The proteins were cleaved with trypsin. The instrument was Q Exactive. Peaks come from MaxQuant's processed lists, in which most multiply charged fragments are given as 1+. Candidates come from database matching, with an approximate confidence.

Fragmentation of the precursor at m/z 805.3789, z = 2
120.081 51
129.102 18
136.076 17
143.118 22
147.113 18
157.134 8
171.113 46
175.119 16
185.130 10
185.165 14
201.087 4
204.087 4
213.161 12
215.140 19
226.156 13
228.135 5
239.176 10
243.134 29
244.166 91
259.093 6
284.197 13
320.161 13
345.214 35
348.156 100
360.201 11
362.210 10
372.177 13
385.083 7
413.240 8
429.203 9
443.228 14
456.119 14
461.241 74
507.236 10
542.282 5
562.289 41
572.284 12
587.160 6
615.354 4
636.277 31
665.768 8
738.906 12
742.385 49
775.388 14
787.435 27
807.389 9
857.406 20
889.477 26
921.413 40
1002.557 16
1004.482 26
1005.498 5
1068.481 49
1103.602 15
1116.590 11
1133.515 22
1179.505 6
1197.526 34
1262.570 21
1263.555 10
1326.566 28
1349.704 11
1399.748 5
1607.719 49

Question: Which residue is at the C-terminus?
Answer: Arginine (R)

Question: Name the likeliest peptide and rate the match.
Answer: VAIEEFDGIEM(+15.99)ANR, probability 99%

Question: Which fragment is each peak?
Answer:
m/z 175.119: y1
m/z 360.201: y3
m/z 507.236: y4
m/z 636.277: y5
m/z 921.413: y8
m/z 1068.481: y9
m/z 1197.526: y10
m/z 1326.566: y11
m/z 171.113: b2
m/z 284.197: b3
m/z 413.240: b4
m/z 542.282: b5
m/z 572.284: y5-CH4SO
m/z 742.385: y7-CH4SO
m/z 1004.482: y9-CH4SO
m/z 1179.505: y10-H2O
m/z 1262.570: y11-CH4SO
m/z 143.118: a2
m/z 372.177: IEE internal
m/z 120.081: immonium F

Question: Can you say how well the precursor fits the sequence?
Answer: The calculated m/z is 805.3800, so the error is -1.3 ppm.

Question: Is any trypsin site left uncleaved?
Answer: No missed cleavages.

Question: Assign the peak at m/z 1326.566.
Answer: The annotation at m/z 1326.566 is y11, which stands for the last 11 residues (EEFDGIEMANR), charge 1+.

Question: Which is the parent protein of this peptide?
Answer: RNA-binding protein, putative (Tb09.211.4540, Q38D54), residues 280 to 293.